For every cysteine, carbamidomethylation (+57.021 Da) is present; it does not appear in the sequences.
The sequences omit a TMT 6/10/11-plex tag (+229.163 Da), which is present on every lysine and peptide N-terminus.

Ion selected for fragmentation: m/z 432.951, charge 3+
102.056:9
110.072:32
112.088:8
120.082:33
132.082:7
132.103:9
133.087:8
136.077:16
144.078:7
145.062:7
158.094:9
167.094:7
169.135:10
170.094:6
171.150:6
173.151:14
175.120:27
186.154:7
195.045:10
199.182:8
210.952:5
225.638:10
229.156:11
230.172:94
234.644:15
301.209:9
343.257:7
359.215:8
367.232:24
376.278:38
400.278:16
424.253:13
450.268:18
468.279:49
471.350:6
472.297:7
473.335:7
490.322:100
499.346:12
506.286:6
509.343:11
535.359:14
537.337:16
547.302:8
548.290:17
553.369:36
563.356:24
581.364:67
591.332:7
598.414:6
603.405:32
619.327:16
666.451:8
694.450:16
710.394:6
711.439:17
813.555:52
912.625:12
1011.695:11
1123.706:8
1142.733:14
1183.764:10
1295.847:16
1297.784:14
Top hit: HTLIIGGK, 0.99
Mods: only the fixed ones | Bond coverage: 6 of 7 | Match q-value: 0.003 | From protein: Adenylosuccinate synthetase (purA, A0A1K0JQT4) | Taxon: Cupriavidus necator | Measured neutral mass: 1295.831 Da | Peptide ends: one end was not made by the enzyme | Residues whose order the peaks leave open: none
Peak assignments: 376.278 [y1], 490.322 [y3], 603.405 [y4], 367.232 [b1], 468.279 [b2], 234.644 [b2²⁺], 581.364 [b3], 694.450 [b4], 450.268 [b2-H2O], 225.638 [b2-H2O²⁺], 563.356 [b3-H2O], 553.369 [a3], 666.451 [a4], 110.072 [H immonium], 230.172 [intact tag]

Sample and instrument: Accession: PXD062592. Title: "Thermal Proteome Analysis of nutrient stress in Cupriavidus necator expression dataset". Biological source: Cupriavidus necator H16. Protease used: trypsin. The mass spectrometer was Q Exactive. These are deconvoluted peaks, so an ion of higher charge, the precursor included, can appear at its 1+ m/z.